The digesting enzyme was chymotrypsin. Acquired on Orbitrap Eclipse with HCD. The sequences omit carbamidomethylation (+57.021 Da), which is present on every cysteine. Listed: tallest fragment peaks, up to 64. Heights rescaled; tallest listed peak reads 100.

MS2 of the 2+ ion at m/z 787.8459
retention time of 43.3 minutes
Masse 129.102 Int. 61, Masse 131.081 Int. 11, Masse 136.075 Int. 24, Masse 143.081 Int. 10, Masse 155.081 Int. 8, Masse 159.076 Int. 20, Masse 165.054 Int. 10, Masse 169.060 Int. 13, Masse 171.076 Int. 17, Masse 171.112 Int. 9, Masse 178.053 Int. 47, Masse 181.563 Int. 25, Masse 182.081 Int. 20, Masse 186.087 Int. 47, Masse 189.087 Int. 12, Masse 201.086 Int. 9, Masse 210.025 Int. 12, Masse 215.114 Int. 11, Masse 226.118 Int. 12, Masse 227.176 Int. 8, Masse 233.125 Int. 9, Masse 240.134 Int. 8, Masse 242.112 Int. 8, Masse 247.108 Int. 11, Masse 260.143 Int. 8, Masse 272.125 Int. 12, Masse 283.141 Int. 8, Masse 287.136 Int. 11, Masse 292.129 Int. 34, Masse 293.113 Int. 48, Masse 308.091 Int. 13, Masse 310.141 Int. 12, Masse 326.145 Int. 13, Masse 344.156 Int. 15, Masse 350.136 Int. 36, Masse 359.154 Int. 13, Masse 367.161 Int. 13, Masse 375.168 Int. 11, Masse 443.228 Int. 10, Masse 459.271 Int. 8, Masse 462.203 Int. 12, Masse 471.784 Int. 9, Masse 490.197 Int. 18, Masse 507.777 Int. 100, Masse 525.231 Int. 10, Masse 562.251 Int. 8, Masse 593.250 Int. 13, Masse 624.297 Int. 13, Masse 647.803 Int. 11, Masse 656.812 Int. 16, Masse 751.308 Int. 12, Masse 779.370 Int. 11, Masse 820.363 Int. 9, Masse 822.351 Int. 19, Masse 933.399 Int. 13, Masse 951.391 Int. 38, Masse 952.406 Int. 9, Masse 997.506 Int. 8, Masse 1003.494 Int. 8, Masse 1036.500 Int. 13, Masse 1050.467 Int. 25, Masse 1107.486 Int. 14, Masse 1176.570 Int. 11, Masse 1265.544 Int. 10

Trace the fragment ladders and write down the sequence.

The precursor has m/z 787.8459 and charge 2+, which gives a neutral mass of 1573.677 Da.

Stepping through the y ions from the C-terminus, beginning from water plus a proton (19.018):
y1 182.081: +163.063 = Y
y2 310.141: +128.060 = Q
y3 367.161: +57.020 = G
y5 525.231: +158.070 = possibly A + S, or G + T
y6 624.297: +99.066 = V
From the last y ion up to MH+: 950.39 = a stretch that the mass alone does not identify

We read the b series from the N-terminus, starting from a proton (1.007):
b2 260.143: +259.136 = possibly K + M
b3 375.168: +115.025 = D
b4 462.203: +87.035 = S
b5 593.250: +131.047 = M
b7 751.308: +158.058 = possibly A + S, or G + T
b8 822.351: +71.043 = A
b9 951.391: +129.040 = E
b10 1050.467: +99.076 = V
b11 1107.486: +57.019 = G
b13 1265.544: +158.058 = possibly A + S, or G + T
Last b ion to MH+ minus water: 291.13 = possibly Q + Y

b 1107.486 plus y 367.161 differs from the neutral mass plus two protons by 101.04 = T

Sequence with mass gaps: [gap 259.136]DSM[gap 158.058]AEVGTGQY.

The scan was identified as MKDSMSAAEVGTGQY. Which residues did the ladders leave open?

Gap 259.136 -> MK (259.135)
Gap 158.058 -> SA (158.069)
Total: 1573.675 Da calculated, 1573.677 Da from the precursor.

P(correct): 0.99
Explained peaks:
m/z 136.075: Y immonium
m/z 182.081: y1
m/z 260.143: b2
m/z 272.125: int AAE
m/z 287.136: int TGQ
m/z 292.129: y2-H2O
m/z 293.113: y2-NH3
m/z 310.141: y2
m/z 344.156: int GTGQ
m/z 350.136: y3-NH3
m/z 359.154: int SAAE
m/z 367.161: y3
m/z 375.168: b3
m/z 462.203: b4
m/z 525.231: y5
m/z 593.250: b5
m/z 624.297: y6
m/z 751.308: b7
m/z 822.351: b8
m/z 951.391: b9
m/z 1050.467: b10
m/z 1107.486: b11
m/z 1265.544: b13